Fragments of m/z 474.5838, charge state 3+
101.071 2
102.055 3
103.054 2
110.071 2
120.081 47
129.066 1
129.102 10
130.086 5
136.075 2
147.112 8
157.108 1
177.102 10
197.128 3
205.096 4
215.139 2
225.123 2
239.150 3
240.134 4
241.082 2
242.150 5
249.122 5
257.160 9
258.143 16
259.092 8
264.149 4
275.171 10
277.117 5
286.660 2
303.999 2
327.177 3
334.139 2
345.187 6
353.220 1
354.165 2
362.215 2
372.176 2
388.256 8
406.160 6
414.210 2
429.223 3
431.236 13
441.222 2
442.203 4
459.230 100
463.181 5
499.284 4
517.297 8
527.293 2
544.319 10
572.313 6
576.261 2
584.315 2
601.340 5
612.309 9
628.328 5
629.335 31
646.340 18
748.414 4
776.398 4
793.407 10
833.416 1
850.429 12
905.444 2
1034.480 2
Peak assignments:
  147.112 y1
  275.171 y2
  388.256 y3
  517.297 y4
  646.340 y5
  793.407 y6
  850.429 y7
  345.187 b3
  459.230 b4
  572.313 b5
  286.660 b5^2
  629.335 b6
  776.398 b7
  905.444 b8
  1034.480 b9
  129.102 y1-H2O
  130.086 y1-NH3
  257.160 y2-H2O
  258.143 y2-NH3
  499.284 y4-H2O
  628.328 y5-H2O
  327.177 b3-H2O
  441.222 b4-H2O
  442.203 b4-NH3
  612.309 b6-NH3
  431.236 a4
  544.319 a5
  601.340 a6
  177.102 int. GF-CO
  205.096 int. GF
  241.082 int. EE-H2O
  242.150 int. IQ
  249.122 int. FE-CO
  259.092 int. EE
  277.117 int. FE
  334.139 int. GFE
  354.165 int. EEI-H2O
  372.176 int. EEI
  406.160 int. FEE
  463.181 int. GFEE
  101.071 Imm-Q
  102.055 Imm-E
  120.081 Imm-F
Suggested sequence: RTSNLGFEEIQK, probability 99%
Modified residues: none | Calculated mass: 1420.7310 Da | Explained intensity: 90% | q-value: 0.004 | Measured neutral mass: 1420.730 Da | Residues the ladder does not order: R1-S3

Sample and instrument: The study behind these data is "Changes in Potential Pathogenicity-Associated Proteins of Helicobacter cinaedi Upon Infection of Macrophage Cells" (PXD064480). The analysed material came from Helicobacter cinaedi CCUG 18818 = ATCC BAA-847. Sample conditions: strain: ATCC BAA-847. Proteolytic enzyme: trypsin. The experiment used Q Exactive HF as its mass spectrometer.